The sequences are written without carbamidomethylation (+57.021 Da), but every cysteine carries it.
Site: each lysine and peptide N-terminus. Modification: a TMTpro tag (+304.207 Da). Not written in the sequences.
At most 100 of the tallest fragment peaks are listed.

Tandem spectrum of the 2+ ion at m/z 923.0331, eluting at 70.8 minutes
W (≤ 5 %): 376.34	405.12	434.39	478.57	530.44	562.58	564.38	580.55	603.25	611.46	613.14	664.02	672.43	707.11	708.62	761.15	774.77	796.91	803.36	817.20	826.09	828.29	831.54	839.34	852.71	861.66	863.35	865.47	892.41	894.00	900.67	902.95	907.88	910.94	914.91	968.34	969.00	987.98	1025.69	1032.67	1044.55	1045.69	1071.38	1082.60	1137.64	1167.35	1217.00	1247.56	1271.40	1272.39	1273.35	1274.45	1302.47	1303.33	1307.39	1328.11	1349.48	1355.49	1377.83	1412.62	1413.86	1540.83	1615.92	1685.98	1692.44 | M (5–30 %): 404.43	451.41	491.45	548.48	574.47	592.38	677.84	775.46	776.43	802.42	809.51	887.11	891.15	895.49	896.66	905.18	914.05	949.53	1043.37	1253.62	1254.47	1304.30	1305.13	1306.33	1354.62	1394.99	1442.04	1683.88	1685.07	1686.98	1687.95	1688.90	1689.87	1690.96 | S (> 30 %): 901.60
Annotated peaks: 451.41 (y1), 580.55 (y2), 708.62 (y3), 809.51 (y4), 896.66 (y5), 1253.62 (y8), 677.84 (y9++), 1442.04 (y10), 404.43 (b1), 491.45 (b2), 592.38 (b3), 1137.64 (b8), 1394.99 (b10), 434.39 (y1-NH3), 562.58 (y2-H2O), 1025.69 (y6-H2O), 574.47 (b3-H2O), 1377.83 (b10-NH3), 376.34 (a1), 564.38 (a3), 914.05 (parent-H2O++), 1254.47 (y8 isotope)
Putative peptide: VSTPIFSTQEK [99%]
Molecular formula: C71[13C]14H139N15[15N]4O25
Calculated monoisotopic mass: 1844.0541 Da
Cleavages seen: 8 of 10
Protein: Protein TASOR (TASOR, Q9UK61)
Location: 1047-1057
Neutral mass: 1844.052 Da
Termini: one end was not made by the enzyme
Order not shown by the fragments: P4-F6

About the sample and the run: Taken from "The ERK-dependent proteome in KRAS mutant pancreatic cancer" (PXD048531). The biological source of the sample is Homo sapiens. The digesting enzyme was trypsin. Precursors were fragmented using CID; instrument: Orbitrap Fusion Lumos. Fragment m/z values are accurate only to about 0.5.